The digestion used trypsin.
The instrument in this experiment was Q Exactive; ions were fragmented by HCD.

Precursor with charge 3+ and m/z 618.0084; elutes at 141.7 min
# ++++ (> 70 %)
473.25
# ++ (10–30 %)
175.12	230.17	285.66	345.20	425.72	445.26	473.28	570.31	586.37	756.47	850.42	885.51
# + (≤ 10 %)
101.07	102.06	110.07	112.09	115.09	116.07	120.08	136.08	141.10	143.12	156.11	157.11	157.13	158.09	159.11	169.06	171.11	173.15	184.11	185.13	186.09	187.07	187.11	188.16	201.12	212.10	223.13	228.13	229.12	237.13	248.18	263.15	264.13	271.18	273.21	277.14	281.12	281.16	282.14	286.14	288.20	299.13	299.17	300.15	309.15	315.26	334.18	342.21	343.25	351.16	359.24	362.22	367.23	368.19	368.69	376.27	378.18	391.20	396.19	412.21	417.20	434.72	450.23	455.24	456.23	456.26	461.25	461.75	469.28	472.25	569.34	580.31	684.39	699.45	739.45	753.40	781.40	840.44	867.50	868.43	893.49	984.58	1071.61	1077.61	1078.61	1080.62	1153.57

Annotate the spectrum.
101.07	Imm-Q
102.06	Imm-E
112.09	Imm-R-NH3
143.12	internal GL-CO
157.11	y1-H2O
157.13	internal AL-CO
158.09	y1-NH3
159.11	internal SV-CO
169.06	internal EG-H2O
171.11	internal GL
175.12	y1
184.11	internal PN-CO
185.13	internal AL
186.09	internal NA
187.07	internal EG
187.11	internal SV
201.12	internal VE-CO
212.10	internal PN
228.13	internal LN
229.12	internal VE
230.17	cleaved tag
271.18	y2-NH3
281.12	internal PNS-H2O
282.14	internal EGL-H2O
286.14	internal VEG
288.20	y2
299.13	internal PNS
299.17	internal LNA
300.15	internal EGL
309.15	internal PPN
342.21	y3-NH3
345.20	b1
359.24	y3
396.19	internal PPNS
445.26	a2
455.24	b2-H2O
456.23	b2-NH3
456.26	y4-NH3
473.25	b2
473.28	y4
569.34	y5-NH3
570.31	b3
586.37	y5
699.45	y6
739.45	y7-NH3
753.40	a5
756.47	y7
781.40	b5
840.44	a6
850.42	b6-H2O
867.50	y8-H2O
868.43	b6
885.51	y8
984.58	y9
1071.61	y10
1153.57	b9

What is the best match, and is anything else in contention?
* [TMT6plex]-DQPPNSVEGLLNALR	99%

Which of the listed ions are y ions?
y1, y2, y3, y4, y5, y6, y7, y8, y9 and y10.

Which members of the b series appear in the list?
b1, b2, b3, b5, b6 and b9.